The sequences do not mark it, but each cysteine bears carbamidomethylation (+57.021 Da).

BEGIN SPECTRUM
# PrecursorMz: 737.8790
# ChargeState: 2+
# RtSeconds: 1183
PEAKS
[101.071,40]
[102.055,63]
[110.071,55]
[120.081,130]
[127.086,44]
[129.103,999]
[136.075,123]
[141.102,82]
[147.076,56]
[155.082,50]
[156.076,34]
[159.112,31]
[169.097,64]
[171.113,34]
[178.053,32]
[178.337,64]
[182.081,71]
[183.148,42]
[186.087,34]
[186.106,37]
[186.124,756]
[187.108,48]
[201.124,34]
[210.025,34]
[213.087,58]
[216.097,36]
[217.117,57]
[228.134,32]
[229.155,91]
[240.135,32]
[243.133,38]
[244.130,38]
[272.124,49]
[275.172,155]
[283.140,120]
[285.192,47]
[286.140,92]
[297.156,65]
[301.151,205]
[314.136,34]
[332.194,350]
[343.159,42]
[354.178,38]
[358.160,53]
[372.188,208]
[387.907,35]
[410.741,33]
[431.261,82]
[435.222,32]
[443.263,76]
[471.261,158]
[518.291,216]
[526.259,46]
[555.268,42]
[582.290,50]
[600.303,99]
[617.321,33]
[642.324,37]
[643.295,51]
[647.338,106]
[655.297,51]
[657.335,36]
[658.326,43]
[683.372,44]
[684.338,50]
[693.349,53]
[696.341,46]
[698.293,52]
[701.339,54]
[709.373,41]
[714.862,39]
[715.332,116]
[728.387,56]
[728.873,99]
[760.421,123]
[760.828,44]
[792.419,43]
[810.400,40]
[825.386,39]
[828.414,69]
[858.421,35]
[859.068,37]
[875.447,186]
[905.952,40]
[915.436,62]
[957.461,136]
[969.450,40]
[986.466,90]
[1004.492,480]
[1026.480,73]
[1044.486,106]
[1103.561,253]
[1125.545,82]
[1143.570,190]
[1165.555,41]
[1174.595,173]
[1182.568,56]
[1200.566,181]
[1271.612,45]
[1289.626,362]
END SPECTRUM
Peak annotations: 147.076 = y2 +GA; 275.172 = y3 +K; 332.194 = y4 +G; 431.261 = y5 +V; 518.291 = y6 +S; 647.338 = y7 +E; 760.421 = y8 +L; 875.447 = y9 +D; 1004.492 = y10 +E; 1103.561 = y11 +V; 1174.595 = y12 +A; 1289.626 = y13 +D; 709.373 = y14^2+ +K; 186.124 = b2 +GK; 301.151 = b3 +D; 372.188 = b4 +A; 471.261 = b5 +V; 600.303 = b6 +E; 715.332 = b7 +D; 828.414 = b8 +L; 957.461 = b9 +E; 1044.486 = b10 +S; 1143.570 = b11 +V; 1200.566 = b12 +G; 693.349 = b14^2+ +KG; 858.421 = y9-NH3; 986.466 = y10-H2O; 1271.612 = y13-H2O; 169.097 = b2-NH3; 283.140 = b3-H2O; 354.178 = b4-H2O; 582.290 = b6-H2O; 698.293 = b7-NH3; 810.400 = b8-H2O; 1026.480 = b10-H2O; 1125.545 = b11-H2O; 1182.568 = b12-H2O; 684.338 = b14-H2O^2+; 443.263 = a5; 728.873 = prec-H2O^2+; 159.112 = int SV-CO; 171.113 = int AV; 187.108 = int SV; 243.133 = int LE; 244.130 = int KD; 285.192 = int VGK; 286.140 = int DAV; 358.160 = int EDL; 102.055 = imm. E
Candidate: GKDAVEDLESVGKGA
Chance of being right: 90%
Mods: none; Calculated mass: 1473.7311 Da; Precursor error: +8.4 ppm; Intensity explained: 65%; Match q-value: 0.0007; Protein's organism: Homo sapiens; Precursor neutral mass: 1473.743 Da; Order taken from the database: none

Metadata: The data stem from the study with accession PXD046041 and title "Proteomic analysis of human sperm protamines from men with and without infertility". The sample analysed here came from Homo sapiens. The sample: material: sperm; extract: acid-extracted protamines, gel bands of protamine 1 and 2. Protein cleavage by chymotrypsin. Acquisition was done on Orbitrap Fusion Lumos.